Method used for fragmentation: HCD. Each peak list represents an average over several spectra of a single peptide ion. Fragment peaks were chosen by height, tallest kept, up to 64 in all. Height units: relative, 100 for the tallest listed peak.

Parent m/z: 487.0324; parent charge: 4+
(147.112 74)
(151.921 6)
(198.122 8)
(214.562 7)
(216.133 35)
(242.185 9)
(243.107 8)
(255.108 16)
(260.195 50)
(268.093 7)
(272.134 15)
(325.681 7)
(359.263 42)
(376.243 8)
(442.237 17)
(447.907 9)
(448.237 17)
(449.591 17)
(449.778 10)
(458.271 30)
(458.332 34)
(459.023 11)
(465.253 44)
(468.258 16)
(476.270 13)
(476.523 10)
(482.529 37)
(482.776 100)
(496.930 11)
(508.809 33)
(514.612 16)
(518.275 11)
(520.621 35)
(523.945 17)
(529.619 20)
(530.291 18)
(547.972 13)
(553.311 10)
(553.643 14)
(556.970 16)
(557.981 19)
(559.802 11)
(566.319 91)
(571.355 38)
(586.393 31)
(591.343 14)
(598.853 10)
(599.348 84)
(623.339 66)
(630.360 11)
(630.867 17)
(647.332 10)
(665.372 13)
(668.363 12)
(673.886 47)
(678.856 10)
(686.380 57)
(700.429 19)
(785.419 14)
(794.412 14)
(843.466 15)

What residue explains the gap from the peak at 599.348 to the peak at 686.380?
The gap amounts to 87.032; the matching residue is serine (S) at residue mass 87.032.

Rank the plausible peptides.
DRLTISKDTSKNQVVLK - firm, 99%

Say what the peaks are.
y1 = 147.112, y2 = 260.195, y3 = 359.263, y4 = 458.332, y5 = 586.393, y6 = 700.429, y9++ = 508.809, y10++ = 566.319, y11++ = 630.360, y12++ = 673.886, y12+++ = 449.591, y16++++ = 458.271, b2 = 272.134, b5 = 599.348, b6 = 686.380, b8++ = 465.253, b11++ = 623.339, b14+++ = 529.619, b15++ = 843.466, y2-H2O = 242.185, y12-NH3++ = 665.372, b2-NH3 = 255.108, b4-H2O = 468.258, b6-H2O = 668.363, b14-NH3++ = 785.419, a5 = 571.355, prec-H2O++++ = 482.529, prec-NH3++++ = 482.776, internal SK-H2O = 198.122, internal SK = 216.133, internal NQ = 243.107